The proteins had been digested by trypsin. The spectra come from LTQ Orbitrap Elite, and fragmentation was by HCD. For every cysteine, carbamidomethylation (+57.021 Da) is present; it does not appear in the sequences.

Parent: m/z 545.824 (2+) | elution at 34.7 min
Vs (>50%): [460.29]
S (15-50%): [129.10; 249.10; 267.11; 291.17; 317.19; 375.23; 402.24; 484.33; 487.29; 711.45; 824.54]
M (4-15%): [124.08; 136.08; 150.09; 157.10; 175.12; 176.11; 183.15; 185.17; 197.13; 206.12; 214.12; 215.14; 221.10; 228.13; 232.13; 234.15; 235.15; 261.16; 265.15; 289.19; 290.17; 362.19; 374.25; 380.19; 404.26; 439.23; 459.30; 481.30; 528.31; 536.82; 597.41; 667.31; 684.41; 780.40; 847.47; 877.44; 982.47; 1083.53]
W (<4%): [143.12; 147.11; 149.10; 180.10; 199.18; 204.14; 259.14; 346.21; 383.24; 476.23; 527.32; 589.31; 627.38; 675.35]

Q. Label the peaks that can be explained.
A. 175.12 = y(1) +R | 484.33 = y(4) +PLV | 597.41 = y(5) +L | 711.45 = y(6) +N | 824.54 = y(7) +L | 481.30 = y(8)^2+ +H | 267.11 = b(2) +EH | 380.19 = b(3) +L | 404.26 = y(7)-NH3^2+ | 249.10 = b(2)-H2O | 362.19 = b(3)-H2O | 476.23 = b(4)-H2O | 589.31 = b(5)-H2O

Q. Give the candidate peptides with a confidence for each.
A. EHLNLPLVR
Confidence: 0.99